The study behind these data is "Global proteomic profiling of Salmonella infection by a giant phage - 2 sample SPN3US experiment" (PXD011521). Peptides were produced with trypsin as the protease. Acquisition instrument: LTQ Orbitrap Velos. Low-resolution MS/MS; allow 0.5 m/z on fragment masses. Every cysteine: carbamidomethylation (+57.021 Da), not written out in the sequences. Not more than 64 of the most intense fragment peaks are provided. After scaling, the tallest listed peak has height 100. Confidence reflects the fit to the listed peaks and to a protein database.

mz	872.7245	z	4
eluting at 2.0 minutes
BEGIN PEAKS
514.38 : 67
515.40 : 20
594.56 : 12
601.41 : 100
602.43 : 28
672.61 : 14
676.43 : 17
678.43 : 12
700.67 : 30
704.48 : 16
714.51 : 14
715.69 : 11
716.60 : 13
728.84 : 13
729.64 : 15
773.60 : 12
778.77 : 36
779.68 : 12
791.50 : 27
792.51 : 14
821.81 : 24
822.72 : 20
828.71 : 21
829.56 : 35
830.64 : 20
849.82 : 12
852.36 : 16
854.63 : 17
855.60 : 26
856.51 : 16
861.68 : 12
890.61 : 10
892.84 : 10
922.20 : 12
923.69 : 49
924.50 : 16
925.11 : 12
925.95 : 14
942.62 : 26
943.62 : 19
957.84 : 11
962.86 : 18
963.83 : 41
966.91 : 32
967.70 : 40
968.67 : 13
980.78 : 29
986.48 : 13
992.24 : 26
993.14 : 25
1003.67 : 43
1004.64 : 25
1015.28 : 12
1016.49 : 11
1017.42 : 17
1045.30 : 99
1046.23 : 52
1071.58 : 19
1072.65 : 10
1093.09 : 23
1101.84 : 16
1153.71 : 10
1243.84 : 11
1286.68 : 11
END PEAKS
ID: VIPAPLLGEIPWLGVSPSQAATGQYLDLSPLER (high)
Calculated mass: 3486.8763 Da; Backbone bonds with an ion: 12 of 32; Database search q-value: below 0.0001; Observed mass: 3486.869 Da; Stretches of unproven order: V1-L7, G8-E9, P11-W12, G14-V15, P17-Y25, P30-R33
Marked peaks:
y4+	514.38
y4+ iso1	515.40
y5+	601.41
y5+ iso1	602.43
b13++	700.67
b7+	704.48
y6+	714.51
b15++	778.77
y7+	829.56
y7+ iso1	830.64
b17-H2O++	861.68
b9+	890.61
y17++	923.69
y8+	942.62
y8+ iso1	943.62
y18++	966.91
b10+	1003.67
b10+ iso1	1004.64
y20++	1045.30
y21++	1101.84